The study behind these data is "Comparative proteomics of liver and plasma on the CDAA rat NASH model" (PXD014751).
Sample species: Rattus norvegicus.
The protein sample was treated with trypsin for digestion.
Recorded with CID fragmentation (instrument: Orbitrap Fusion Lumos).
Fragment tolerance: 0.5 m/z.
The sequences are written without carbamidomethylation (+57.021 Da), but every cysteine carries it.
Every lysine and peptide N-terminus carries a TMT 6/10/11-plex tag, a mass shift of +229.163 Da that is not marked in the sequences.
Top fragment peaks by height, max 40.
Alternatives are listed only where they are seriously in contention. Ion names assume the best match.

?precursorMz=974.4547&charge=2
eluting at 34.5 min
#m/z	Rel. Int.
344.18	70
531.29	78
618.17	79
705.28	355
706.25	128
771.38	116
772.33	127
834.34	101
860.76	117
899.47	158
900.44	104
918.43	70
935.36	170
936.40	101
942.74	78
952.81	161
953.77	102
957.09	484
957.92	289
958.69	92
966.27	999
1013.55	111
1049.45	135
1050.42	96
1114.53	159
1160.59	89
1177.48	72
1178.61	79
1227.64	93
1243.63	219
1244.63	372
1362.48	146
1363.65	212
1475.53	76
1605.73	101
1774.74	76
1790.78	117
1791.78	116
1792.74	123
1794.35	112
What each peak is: b1 344.18, y6 531.29, y7 618.17, y8 705.28, y8 isotope 706.25, b5 771.38, y9 834.34, b6 899.47, b6 isotope 900.44, y10-NH3 918.43, y10 935.36, y10 isotope 936.40, precursor-NH3++ 966.27, b7 1013.55, y11 1049.45, y11 isotope 1050.42, b8 1114.53, y12 1177.48, b9 1243.63, y14 1362.48
Proposed peptide: NNQGQQNTESSGGQGGR [confident]
Chemical formula: C71[13C]4H123N28[15N]O32
Monoisotopic mass: 1946.8993 Da
Intensity explained: 53%
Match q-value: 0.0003
Source protein: TATA-box binding protein associated factor 15 (Taf15, B2RYG5)
Location: 84-100